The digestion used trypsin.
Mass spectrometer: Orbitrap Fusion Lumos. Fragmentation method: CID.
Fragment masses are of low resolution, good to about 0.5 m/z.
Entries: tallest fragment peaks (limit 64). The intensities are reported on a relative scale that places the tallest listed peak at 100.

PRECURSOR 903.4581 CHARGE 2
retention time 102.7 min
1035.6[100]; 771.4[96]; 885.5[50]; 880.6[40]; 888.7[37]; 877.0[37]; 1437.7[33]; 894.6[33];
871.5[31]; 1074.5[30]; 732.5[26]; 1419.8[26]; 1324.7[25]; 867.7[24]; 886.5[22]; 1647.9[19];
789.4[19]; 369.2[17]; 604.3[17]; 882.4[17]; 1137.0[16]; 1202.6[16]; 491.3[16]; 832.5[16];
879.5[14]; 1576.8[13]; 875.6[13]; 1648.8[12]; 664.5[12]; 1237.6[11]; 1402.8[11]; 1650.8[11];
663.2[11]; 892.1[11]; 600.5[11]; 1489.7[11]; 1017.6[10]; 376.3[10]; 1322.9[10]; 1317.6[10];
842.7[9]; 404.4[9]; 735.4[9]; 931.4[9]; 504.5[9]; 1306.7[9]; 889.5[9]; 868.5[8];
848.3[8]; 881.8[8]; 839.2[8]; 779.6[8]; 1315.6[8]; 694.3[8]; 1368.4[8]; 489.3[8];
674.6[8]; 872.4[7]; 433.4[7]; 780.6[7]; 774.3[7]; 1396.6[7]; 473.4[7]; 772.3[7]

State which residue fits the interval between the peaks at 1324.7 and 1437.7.
A gap of 113.0 fits leucine or isoleucine (L/I), residue mass 113.1.

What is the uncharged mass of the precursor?
Multiplying (m/z − 1.00728) by 2 gives a neutral mass of 1804.902 Da.

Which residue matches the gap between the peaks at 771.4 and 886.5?
Gap of 115.1 observed, consistent with residue mass 115.0 for aspartate (D).

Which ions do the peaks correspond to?
369.2 y3+, 376.3 a2+, 473.4 b3-H2O+, 491.3 b3+, 604.3 b4+, 732.5 b5+, 771.4 y7+, 789.4 b6+, 886.5 y8+, 894.6 p-H2O++, 1017.6 y9+ or b8-H2O+, 1035.6 b8+, 1074.5 y10+, 1202.6 y11+, 1237.6 b10+, 1306.7 b11-H2O+, 1315.6 y12+, 1324.7 b11+, 1402.8 y13+, 1419.8 b12-H2O+, 1437.7 b12+, 1489.7 y14+

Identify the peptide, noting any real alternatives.
[TMT6plex]-SSSLQGMDMASLPPR, 0.99

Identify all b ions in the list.
b3, b4, b5, b6, b8, b10, b11 and b12.